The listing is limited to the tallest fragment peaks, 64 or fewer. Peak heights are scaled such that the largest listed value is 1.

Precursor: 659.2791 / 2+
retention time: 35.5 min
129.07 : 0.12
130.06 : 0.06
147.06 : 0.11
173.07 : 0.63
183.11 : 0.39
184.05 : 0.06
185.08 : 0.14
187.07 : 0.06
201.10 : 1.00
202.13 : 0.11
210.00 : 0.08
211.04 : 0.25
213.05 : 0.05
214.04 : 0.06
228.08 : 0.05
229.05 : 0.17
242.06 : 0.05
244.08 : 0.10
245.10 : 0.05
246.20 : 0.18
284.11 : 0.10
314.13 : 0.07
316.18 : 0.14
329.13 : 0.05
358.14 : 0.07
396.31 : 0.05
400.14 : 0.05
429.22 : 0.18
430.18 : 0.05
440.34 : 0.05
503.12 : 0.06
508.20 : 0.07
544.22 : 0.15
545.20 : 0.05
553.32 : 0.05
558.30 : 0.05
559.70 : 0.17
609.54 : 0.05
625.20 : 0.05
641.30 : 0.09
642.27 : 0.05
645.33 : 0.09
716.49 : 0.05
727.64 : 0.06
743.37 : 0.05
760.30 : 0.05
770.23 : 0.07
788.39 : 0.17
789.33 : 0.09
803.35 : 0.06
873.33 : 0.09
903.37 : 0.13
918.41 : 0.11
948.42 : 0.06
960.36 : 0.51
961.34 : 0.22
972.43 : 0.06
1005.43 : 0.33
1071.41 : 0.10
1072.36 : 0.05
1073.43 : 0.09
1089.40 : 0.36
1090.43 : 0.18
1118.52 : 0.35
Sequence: EVEGDEDDLMR[Label:13C(6)15N(4)]
Confidence: 99%
Modified residues: a heavy SILAC label on R11
Monoisotopic mass: 1316.5430 Da
Error: +0.5 ppm
Bond coverage: 8 of 10
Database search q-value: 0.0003
Source protein: Ribosome production factor 1 (RPF1, P38805)
Taxon: Saccharomyces cerevisiae
Precursor neutral mass: 1316.544 Da
Identified fragments: 185.08: y1, 316.18: y2, 429.22: y3, 544.22: y4, 788.39: y6, 903.37: y7, 960.36: y8, 1089.40: y9, 229.05: b2, 358.14: b3, 770.23: y6-H2O, 1071.41: y9-H2O, 211.04: b2-H2O, 201.10: a2, 641.30: y5-H2O or b6-H2O, 430.18: y3 isotope, 789.33: y6 isotope, 961.34: y8 isotope, 1090.43: y9 isotope

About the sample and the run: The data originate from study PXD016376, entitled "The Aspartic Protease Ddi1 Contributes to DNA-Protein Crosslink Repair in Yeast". Sample source (organism): Saccharomyces cerevisiae. Conditions of this sample: material: chromatin fraction. The proteins were cleaved with trypsin. For these measurements the instrument was Orbitrap Fusion and fragmentation was done by HCD. Fragment tolerance: 0.5 m/z.